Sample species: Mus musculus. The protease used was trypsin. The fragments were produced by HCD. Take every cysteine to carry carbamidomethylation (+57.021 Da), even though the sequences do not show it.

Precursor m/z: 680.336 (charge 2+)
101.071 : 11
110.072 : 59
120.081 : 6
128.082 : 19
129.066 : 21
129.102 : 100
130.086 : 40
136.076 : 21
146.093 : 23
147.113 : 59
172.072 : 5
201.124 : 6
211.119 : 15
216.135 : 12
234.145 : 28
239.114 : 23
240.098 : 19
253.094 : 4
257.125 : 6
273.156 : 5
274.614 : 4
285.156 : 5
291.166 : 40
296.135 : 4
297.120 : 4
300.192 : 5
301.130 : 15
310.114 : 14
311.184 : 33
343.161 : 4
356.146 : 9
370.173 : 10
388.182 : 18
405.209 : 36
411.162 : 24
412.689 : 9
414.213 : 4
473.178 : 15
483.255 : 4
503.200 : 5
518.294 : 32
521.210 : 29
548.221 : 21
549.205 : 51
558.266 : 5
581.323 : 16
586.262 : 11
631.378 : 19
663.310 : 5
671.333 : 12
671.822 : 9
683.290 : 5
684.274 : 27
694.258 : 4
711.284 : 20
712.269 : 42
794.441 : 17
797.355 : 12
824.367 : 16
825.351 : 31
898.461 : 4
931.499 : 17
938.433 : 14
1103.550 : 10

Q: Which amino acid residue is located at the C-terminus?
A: It is lysine (K).

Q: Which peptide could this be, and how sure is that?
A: QQGDHYILNGSK
Certainty: high
Runners-up: none in contention

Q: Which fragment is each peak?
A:
129.102,y1-H2O
147.113,y1
110.072,imm(H)
549.205,b5-NH3
712.269,b6-NH3
130.086,y1-NH3
291.166,y3
405.209,y4
518.294,y5
825.351,b7-NH3
234.145,y2
411.162,b4-H2O
239.114,b2-H2O
548.221,b5-H2O
136.076,imm(Y)
711.284,b6-H2O
631.378,y6
240.098,b2-NH3
388.182,y4-NH3
794.441,y7
931.499,y8
824.367,b7-H2O
473.178,internal-GDHY
301.130,internal-HY
310.114,internal-GDH
938.433,b8-NH3
671.333,precursor-H2O 2+
216.135,y2-H2O
101.071,a1
1103.550,y10
412.689,b7-H2O 2+
671.822,precursor-NH3 2+
356.146,b6-H2O 2+
257.125,b2
172.072,internal-NG
273.156,y3-H2O
285.156,internal-LNG
414.213,internal-HYI
297.120,b3-NH3
296.135,b3-H2O
253.094,internal-DH

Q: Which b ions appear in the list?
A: b2.

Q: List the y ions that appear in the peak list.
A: y1, y2, y3, y4, y5, y6, y7, y8 and y10.

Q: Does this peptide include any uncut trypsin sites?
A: Zero.

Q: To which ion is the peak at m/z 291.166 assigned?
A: Identity of m/z 291.166: y3 - the last 3 residues (GSK), charge 1+.